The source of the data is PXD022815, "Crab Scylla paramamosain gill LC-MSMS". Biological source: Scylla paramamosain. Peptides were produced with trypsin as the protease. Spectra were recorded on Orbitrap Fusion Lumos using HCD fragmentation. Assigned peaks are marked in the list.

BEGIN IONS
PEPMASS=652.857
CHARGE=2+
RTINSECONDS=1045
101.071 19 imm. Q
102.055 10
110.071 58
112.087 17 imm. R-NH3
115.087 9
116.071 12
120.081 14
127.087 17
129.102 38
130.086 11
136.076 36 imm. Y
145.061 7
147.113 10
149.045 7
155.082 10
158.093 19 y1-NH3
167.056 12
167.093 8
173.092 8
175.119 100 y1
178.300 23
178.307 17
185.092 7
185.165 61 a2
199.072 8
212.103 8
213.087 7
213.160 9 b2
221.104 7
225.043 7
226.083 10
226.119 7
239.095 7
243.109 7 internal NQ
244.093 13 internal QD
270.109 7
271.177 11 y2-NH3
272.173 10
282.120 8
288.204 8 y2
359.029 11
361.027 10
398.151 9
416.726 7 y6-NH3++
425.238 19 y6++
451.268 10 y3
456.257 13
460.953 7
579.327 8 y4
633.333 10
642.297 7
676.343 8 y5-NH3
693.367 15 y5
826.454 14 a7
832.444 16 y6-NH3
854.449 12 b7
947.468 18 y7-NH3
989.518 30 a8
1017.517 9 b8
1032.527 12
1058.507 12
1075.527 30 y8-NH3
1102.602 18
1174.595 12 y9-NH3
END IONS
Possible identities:
1. LVQDRNQYLR (0.99)
Mods: none; Molecular formula: C56H93N19O17; Explained intensity: 52%; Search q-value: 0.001; Organism: Scylla paramamosain